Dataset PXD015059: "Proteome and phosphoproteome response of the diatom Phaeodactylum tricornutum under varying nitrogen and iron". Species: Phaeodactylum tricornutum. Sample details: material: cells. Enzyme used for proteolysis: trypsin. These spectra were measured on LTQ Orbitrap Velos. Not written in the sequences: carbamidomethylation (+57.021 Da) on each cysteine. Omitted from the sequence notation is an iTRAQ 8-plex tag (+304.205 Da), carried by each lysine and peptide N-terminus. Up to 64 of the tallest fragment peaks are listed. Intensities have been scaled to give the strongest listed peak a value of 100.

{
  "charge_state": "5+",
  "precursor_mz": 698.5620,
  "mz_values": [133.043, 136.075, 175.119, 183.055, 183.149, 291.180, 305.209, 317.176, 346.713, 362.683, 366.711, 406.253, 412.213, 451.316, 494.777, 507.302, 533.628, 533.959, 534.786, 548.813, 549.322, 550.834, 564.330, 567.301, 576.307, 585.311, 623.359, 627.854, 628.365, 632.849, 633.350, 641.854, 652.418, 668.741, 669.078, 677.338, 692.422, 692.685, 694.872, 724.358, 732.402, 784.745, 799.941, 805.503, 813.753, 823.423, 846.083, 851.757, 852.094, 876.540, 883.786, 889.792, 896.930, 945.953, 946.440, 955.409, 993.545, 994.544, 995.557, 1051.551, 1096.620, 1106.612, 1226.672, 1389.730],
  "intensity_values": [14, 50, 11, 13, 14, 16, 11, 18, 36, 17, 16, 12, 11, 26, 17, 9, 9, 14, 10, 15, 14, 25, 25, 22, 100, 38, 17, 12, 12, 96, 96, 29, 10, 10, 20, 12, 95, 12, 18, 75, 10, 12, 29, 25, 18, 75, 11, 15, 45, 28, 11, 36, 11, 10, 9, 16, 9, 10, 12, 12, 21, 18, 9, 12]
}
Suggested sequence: TTGCVLDSGDGVSHTVPIYEGYALPHAVIR - 0.90
PTMs: only the fixed ones | Chemical formula: C147[13C]7H242N41[15N]O48S | Calculated monoisotopic mass: 3487.7713 Da | Error: +0.7 ppm | Intensity explained: 42% | Backbone bonds with an ion: 14 of 29 | Neutral mass: 3487.774 Da | Residues whose order the peaks leave open: S8-V16, P17-I18, Y19-E20, G21-Y22, P25-I29
Peak identities:
133.043 → imm(C(cam))
136.075 → imm(Y)
175.119 → y1
346.713 → y6^2
406.253 → b1
507.302 → b2
533.628 → y14^3
533.959 → y14^3+i
548.813 → y10^2
564.330 → b3
692.422 → y6
694.872 → y12^2
724.358 → b4
799.941 → y14^2
805.503 → y7
823.423 → b5
851.757 → y24^3
852.094 → y24^3+i
876.540 → y8
945.953 → b16^2
1051.551 → b7
1096.620 → y10